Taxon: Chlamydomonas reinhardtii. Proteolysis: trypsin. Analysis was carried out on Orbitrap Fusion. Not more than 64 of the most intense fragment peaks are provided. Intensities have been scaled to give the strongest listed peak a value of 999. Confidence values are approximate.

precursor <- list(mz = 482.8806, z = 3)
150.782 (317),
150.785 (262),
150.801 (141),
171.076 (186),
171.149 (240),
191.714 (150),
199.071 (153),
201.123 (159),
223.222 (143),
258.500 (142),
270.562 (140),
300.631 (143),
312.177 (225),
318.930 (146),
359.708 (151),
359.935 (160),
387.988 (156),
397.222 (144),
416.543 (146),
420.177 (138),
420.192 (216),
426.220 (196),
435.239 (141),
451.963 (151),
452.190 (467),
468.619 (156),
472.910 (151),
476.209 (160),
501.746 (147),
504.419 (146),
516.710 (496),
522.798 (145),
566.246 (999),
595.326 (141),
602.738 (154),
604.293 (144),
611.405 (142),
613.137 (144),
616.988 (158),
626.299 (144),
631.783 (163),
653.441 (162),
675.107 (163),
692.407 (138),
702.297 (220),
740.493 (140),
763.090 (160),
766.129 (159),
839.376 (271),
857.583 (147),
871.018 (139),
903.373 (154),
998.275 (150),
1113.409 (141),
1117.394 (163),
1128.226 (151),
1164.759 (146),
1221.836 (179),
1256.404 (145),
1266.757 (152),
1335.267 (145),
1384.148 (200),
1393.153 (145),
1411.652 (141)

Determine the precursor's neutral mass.
With 1.00728 as the proton mass, (m/z − 1.00728) × 3 = 1445.620 Da.

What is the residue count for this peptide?
Its length is 12 residues.

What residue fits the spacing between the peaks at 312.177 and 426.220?
Between the peaks lies a gap of 114.043, matching asparagine (N), for which the residue mass is 114.043.

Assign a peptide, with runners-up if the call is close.
ESVVESNM[+15.9949]ENHR [99%]

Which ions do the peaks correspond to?
199.071 (b2-H2O), 312.177 (y2), 420.192 (y7-CH4SO(2+)), 426.220 (y3), 452.190 (y7(2+)), 516.710 (y8(2+)), 566.246 (y9(2+)), 702.297 (y5), 839.376 (y7-CH4SO), 903.373 (y7)